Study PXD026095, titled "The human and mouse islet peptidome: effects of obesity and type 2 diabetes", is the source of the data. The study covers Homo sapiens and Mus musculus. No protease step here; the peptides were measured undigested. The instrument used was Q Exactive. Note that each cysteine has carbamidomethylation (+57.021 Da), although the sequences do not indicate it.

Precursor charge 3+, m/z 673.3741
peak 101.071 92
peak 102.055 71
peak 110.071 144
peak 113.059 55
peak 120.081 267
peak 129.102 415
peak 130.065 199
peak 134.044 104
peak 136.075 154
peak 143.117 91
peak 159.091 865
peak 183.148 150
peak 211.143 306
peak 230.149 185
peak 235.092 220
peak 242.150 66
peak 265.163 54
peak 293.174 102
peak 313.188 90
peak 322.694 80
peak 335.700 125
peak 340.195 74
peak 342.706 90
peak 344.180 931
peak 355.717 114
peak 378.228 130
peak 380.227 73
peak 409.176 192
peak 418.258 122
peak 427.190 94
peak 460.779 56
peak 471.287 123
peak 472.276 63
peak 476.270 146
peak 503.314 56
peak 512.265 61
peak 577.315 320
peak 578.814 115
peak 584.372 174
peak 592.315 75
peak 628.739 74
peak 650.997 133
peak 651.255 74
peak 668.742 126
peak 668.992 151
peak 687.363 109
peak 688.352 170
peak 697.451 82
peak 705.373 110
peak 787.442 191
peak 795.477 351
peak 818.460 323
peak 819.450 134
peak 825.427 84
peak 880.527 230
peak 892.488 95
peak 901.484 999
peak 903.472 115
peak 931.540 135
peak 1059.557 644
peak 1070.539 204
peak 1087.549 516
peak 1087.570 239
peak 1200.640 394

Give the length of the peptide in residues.
The peptide has 17 residues.

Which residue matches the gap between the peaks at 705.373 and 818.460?
Subtraction gives 113.087, which matches the residue mass of leucine or isoleucine (L/I) (113.084).

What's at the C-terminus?
It is aspartate (D).

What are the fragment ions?
immonium Q: 101.071
immonium F: 120.081
y1+: 134.044
immonium W: 159.091
y2+: 235.092
int(IQTK): 471.287
y4+: 476.270
y5+: 577.315
b10-NH3++: 592.315
y6-H2O+: 687.363
y6-NH3+: 688.352
y6+: 705.373
b7+: 787.442
y7+: 818.460
b8+: 901.484
y8+: 931.540
b9-NH3+: 1070.539
b9+: 1087.570
b10+: 1200.640

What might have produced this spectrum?
LAARDFINWLIQTKITD [99%]